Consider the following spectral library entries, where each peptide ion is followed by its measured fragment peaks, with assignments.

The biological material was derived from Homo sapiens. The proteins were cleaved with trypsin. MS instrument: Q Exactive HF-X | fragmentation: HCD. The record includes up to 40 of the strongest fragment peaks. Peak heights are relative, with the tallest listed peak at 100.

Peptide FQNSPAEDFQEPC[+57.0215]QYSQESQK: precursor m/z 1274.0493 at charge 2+
<pre>
120.082(35) = F immonium
126.056(38)
138.056(63)
144.065(12)
150.608(9)
165.103(20)
168.066(43)
186.077(23)
204.088(89)
214.245(9)
226.081(10)
243.111(10)
274.095(20)
275.173(12) = y2
276.135(47) = b2
298.142(10) = internal PAE
301.292(40)
362.206(26) = y3
366.144(20)
386.147(11)
390.183(12) = b3
413.170(22) = internal PAED
459.208(9) = b4-18
477.215(22) = b4
491.250(16) = y4
500.198(10)
615.349(16)
619.311(12) = y5
706.334(31) = y6
817.342(15)
872.369(11)
888.950(32)
997.478(11) = y8
1035.926(18) = y17(2+)
1254.550(100) = y10
1383.600(13) = y11
</pre>
Conf.: very strong, 99%

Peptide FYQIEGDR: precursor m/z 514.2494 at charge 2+
<pre>
101.072(34) = Q immonium
111.291(3)
120.082(81) = F immonium
129.102(7)
136.065(5)
136.077(100) = Y immonium
147.113(4)
158.093(5) = y1-17
175.120(38) = y1
181.098(8)
189.124(4)
197.129(15)
199.119(3)
214.156(5)
225.125(6)
229.604(4) = y4-18(2+)
244.141(5)
266.118(3)
272.135(12) = y2-18
283.146(93) = a2
290.147(9) = y2
292.128(13) = internal YQ
299.139(19)
301.296(15)
311.141(17) = b2
327.136(9)
328.165(3)
330.140(4) = y3-17
347.170(38) = y3
350.176(26) = y6-18(2+)
361.738(3)
439.200(13) = b3
458.205(4) = y4-18
476.213(41) = y4
589.297(53) = y5
699.348(13) = y6-18
700.333(31) = y6-17
717.356(45) = y6
786.513(3)
880.424(13) = y7
</pre>
Conf.: very strong, 99%